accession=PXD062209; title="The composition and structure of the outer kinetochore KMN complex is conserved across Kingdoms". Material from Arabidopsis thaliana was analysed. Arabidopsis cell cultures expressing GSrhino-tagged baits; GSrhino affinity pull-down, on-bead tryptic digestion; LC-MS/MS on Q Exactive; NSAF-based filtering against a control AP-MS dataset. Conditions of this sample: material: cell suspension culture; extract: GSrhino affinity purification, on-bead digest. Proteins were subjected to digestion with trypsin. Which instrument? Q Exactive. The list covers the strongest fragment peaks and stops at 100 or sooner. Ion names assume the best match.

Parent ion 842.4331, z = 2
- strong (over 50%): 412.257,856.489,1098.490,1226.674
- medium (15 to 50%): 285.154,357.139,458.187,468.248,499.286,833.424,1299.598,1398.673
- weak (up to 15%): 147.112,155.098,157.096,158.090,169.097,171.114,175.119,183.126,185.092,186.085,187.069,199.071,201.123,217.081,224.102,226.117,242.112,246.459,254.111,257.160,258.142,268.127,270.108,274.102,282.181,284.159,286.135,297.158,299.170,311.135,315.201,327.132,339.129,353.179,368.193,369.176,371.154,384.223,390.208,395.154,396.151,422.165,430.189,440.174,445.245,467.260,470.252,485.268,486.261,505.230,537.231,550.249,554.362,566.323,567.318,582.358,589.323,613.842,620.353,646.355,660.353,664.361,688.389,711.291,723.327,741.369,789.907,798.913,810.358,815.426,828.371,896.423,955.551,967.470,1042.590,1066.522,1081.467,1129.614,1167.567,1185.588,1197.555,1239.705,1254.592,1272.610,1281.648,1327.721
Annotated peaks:
- 1226.674: y(12)+
- 412.257: y(4)+
- 856.489: y(8)+
- 458.187: b(5)+
- 357.139: b(4)+
- 833.424: precursor-H2O++
- 499.286: y(5)+
- 828.371: b(9)+
- 440.174: b(5)-H2O+
- 798.913: y(16)++
- 1327.721: y(13)+
- 810.358: b(9)-H2O+
- 270.108: int(PGD)
- 353.179: int(SPPA)
- 1167.567: b(12)-H2O+
- 646.355: y(6)+
- 242.112: b(3)+
- 157.096: a(2)+
- 1254.592: b(13)-H2O+
- 185.092: b(2)+
- 371.154: int(PGDT)
- 613.842: y(12)++
- 1042.590: y(10)+
- 955.551: y(9)+
- 315.201: y(3)+
- 284.159: int(SVP)
- 201.123: y(2)-NH3+
- 1129.614: y(11)+
- 430.189: a(5)+
- 789.907: y(16)-H2O++
- 664.361: y(13)++
- 1272.610: b(13)+
- 711.291: b(8)-H2O+
- 537.231: b(6)-H2O+
- 224.102: b(3)-H2O+
- 445.245: int(PLFS)
- 217.081: int(DT)
- 199.071: int(DT-H2O)
- 339.129: b(4)-H2O+
- 169.097: int(PA)
- 274.102: int(GDT)
- 147.112: y(1)+
Proposed peptides:
  SPGDTPSSVPLFSPPAK (0.99)
Modifications: none
Elemental formula: C76H118N18O25
Calculated monoisotopic mass: 1682.8516 Da
Precursor error: +0.1 ppm
Explained intensity: 57%
Bonds covered: 14 of 16
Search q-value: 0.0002
Source protein: Auxin response factor 1 (ARF1, D3K031)
Residues: 76-92
Organism: Arabidopsis thaliana
Observed mass: 1682.852 Da